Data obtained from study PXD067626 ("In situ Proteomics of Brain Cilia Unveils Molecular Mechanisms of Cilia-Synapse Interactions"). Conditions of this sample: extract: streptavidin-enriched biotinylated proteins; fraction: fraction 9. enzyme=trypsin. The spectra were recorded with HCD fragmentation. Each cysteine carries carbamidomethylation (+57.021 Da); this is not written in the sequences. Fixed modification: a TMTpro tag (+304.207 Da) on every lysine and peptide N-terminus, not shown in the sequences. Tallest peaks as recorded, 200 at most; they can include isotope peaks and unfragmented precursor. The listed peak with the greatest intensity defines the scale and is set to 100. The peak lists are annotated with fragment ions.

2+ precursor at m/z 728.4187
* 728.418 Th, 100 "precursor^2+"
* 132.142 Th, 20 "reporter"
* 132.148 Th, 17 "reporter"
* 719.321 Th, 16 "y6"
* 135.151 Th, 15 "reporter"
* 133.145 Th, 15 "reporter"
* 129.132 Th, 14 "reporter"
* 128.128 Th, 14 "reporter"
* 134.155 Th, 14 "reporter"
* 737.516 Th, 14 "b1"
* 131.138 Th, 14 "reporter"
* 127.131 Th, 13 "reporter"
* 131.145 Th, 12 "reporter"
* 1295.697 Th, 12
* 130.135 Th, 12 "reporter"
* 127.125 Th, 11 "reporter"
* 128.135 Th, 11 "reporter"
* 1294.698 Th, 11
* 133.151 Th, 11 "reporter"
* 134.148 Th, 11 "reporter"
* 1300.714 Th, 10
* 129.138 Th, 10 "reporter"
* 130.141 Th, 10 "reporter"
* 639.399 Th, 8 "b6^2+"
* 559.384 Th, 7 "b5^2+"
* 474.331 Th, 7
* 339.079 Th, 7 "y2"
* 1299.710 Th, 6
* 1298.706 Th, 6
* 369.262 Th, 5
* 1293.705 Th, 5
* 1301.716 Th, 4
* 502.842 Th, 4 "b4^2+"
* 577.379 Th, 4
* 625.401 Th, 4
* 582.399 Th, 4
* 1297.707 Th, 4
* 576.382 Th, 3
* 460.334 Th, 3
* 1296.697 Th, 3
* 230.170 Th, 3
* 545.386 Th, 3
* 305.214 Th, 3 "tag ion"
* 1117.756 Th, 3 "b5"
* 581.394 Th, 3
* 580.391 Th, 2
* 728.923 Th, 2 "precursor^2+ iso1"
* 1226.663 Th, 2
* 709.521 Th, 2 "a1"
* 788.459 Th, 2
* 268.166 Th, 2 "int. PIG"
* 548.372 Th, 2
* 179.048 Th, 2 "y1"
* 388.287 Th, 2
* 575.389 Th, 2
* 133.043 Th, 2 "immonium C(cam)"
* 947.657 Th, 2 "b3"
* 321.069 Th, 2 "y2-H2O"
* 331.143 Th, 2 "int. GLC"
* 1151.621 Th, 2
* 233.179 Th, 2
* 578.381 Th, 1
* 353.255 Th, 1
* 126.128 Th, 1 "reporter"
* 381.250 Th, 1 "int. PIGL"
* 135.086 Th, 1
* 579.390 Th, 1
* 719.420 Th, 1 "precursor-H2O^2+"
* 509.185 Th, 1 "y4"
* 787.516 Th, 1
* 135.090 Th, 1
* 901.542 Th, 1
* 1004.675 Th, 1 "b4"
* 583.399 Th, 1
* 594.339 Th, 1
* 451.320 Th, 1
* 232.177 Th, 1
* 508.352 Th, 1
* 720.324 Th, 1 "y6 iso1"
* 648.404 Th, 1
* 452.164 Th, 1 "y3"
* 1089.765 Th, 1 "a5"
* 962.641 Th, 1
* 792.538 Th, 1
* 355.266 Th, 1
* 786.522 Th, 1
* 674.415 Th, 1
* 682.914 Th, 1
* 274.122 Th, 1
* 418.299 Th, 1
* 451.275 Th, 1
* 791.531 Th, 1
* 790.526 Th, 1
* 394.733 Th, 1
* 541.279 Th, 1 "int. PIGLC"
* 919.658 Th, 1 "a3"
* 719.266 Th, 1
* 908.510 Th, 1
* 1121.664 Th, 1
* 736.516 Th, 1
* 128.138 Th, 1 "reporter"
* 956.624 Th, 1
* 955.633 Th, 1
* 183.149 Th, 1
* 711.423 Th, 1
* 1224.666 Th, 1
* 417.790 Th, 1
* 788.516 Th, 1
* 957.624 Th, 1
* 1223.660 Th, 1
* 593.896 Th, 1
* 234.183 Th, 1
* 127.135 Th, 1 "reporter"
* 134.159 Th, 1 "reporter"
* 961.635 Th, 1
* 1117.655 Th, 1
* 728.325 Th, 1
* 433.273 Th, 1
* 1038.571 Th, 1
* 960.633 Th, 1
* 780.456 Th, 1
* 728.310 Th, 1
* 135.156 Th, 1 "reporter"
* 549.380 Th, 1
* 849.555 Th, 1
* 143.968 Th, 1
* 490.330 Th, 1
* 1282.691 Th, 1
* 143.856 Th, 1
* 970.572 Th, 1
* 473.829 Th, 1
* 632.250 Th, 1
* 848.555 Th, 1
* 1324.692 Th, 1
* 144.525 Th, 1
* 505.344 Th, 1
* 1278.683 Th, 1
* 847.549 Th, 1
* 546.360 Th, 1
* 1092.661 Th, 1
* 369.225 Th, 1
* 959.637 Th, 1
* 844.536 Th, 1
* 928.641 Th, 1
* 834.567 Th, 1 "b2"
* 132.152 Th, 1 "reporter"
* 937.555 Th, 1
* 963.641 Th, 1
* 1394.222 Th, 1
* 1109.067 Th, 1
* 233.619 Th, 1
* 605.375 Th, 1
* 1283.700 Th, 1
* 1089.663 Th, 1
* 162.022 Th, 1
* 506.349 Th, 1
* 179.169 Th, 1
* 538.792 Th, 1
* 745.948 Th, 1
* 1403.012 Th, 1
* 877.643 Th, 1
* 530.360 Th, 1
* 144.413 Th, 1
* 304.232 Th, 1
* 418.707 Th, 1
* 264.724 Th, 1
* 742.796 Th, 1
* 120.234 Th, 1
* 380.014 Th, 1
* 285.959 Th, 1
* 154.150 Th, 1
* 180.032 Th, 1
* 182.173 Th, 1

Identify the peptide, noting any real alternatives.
{"KPIGLCC": 0.90}

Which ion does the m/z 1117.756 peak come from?
The peak at m/z 1117.756 belongs to b5, i.e. the first 5 residues (KPIGL), charge 1+.

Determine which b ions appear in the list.
b1, b2, b3, b4, b5 and b6.